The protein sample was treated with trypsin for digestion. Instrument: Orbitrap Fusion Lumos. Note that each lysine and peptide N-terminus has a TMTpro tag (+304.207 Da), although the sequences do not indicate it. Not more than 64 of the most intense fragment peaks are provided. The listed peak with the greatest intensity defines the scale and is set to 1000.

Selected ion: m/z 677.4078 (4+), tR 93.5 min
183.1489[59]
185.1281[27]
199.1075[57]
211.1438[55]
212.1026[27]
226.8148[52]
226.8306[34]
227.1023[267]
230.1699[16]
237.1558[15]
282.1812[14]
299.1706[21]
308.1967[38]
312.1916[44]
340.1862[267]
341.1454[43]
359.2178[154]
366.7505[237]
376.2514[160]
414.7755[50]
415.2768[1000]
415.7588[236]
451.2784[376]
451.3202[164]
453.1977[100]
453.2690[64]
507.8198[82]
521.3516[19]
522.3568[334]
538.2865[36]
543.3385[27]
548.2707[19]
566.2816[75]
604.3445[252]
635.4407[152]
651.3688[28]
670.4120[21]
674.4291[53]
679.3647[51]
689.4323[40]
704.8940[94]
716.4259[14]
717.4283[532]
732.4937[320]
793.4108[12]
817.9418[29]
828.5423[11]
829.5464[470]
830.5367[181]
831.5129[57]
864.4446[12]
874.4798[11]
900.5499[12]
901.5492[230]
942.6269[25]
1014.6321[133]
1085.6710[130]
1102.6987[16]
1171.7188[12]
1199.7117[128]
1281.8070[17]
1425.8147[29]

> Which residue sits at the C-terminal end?
Lysine, K.

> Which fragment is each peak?
415.2768 y5++, 717.4283 b4, 829.5464 y5, 522.3568 y2, 732.4937 y4, 340.1862 internal-PEI, 227.1023 internal-PE, 604.3445 b3, 366.7505 y4++, 901.5492 b6, 451.3202 y1, 376.2514 b1, 635.4407 y3, 1014.6321 b7, 1085.6710 b8, 1199.7117 b9, 453.1977 internal-PEPE, 566.2816 internal-PEPEI, 453.2690 internal-PEIL, 183.1489 internal-LP-CO, 199.1075 internal-PE-CO, 211.1438 internal-LP, 679.3647 internal-PEPEIL, 341.1454 internal-NPE, 689.4323 a4, 308.1967 internal-LPP, 1425.8147 b11, 212.1026 internal-NP, 185.1281 internal-LA, 942.6269 y6, 299.1706 internal-LAN, 1281.8070 y9, 282.1812 internal-PLA, 1171.7188 a9

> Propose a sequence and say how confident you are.
APMILALANPEPEILPPLAK, probability 0.99

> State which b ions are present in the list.
b1, b3, b4, b6, b7, b8, b9 and b11.

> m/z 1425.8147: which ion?
What appears at m/z 1425.8147 is b11, namely the first 11 residues (APMILALANPE), charge 1+.

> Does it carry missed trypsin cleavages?
None.

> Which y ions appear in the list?
y1, y2, y3, y4, y5, y6 and y9.